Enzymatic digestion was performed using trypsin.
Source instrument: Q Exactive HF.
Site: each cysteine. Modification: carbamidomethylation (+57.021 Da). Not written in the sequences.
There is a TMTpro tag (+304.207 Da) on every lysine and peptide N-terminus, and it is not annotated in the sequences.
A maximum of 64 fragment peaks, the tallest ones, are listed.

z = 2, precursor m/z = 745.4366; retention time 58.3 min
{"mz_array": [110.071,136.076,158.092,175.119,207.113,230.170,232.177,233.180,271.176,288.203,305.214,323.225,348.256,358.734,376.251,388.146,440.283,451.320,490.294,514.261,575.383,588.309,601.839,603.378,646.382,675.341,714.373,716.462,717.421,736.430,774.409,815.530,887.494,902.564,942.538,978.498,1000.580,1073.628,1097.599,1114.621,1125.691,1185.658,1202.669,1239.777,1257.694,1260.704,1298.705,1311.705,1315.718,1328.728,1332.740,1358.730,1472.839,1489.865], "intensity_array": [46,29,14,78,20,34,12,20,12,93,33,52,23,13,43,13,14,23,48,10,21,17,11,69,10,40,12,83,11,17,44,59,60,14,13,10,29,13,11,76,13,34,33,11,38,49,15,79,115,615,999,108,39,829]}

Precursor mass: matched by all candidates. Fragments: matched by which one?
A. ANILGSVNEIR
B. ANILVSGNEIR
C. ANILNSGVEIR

B = ANILVSGNEIR. Matching b and y ions: 12 for A, 16 for B and 12 for C.

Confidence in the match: very high, 99%
What each peak is: y1 175.12 | y2 288.20 | y5 588.31 | y6 675.34 | y7 774.41 | y8 887.49 | y9 1000.58 | y10 1114.62 | b1 376.25 | b2 490.29 | b3 603.38 | b4 716.46 | b5 815.53 | b6 902.56 | b8 1073.63 | b9 1202.67 | y1-NH3 158.09 | y2-NH3 271.18 | y4-NH3 514.26 | y10-NH3 1097.60 | a1 348.26 | a3 575.38 | prec-H2O++ 736.43 | prec 1489.87 | int SGNE 388.15 | intact tag 305.21